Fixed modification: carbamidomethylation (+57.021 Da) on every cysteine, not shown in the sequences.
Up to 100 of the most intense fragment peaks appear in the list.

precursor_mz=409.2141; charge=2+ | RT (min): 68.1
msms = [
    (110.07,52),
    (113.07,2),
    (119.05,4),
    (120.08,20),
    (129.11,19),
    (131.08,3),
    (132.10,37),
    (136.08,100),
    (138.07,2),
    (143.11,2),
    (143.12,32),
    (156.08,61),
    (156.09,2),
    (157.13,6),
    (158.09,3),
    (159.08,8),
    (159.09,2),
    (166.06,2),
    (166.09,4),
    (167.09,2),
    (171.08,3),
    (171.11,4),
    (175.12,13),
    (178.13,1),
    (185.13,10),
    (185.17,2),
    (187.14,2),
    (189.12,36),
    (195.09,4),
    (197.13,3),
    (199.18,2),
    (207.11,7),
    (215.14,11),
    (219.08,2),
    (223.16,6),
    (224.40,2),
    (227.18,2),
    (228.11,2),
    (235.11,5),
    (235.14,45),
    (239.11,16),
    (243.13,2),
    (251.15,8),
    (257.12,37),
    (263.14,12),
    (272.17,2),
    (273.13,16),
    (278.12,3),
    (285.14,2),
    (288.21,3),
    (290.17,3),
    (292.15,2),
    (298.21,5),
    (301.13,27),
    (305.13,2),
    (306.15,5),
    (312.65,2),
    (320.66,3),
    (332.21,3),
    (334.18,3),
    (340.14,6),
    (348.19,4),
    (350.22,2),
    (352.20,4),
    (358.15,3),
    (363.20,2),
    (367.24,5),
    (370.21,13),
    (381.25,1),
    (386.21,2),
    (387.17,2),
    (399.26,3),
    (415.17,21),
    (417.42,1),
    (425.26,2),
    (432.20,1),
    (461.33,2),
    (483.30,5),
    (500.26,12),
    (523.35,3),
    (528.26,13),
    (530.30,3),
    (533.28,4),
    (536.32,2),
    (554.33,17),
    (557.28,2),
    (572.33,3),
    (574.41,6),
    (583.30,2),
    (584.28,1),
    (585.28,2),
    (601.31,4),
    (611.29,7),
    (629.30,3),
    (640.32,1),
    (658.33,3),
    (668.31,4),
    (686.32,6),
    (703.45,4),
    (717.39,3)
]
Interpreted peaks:
H immonium 110.07
y1 132.10
Y immonium 136.08
y2-H2O 171.11
y2 189.12
a2 273.13
int. YGG 278.12
y3 290.17
b2 301.13
b6-H2O++ 306.15
b3-H2O 340.14
b3 358.15
b4 415.17
a5 500.26
b5 528.26
a6 601.31
b6-H2O 611.29
b6 629.30
a7 658.33
b7-H2O 668.31
b7 686.32
Candidate: HYGGLTGL (0.99)
Modified residues: none
Error: +0.8 ppm
Backbone bonds with an ion: 6 of 7
Neutral mass: 816.414 Da

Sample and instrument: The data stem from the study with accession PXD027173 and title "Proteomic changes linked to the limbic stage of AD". Material from Homo sapiens was analysed. Cryostat sections lysed in SDS/DTT, alkylated, ethanol precipitated; lysines chemically acetylated with NAS-d3 for global/acetylome, or Fe(III)-IMAC phosphopeptide enrichment; tryptic digestion; nanoLC C18 on Q Exactive HF-X, top20 or top15 DDA. Experimental condition: material: brain tissue, entorhinal cortex; clinical group: Alzheimer's disease (Braak stage III-IV); extract: NAS-d3 chemical acetylation, unenriched peptides (global proteome and acetylome). Proteins were proteolysed with trypsin. Frag. method: HCD.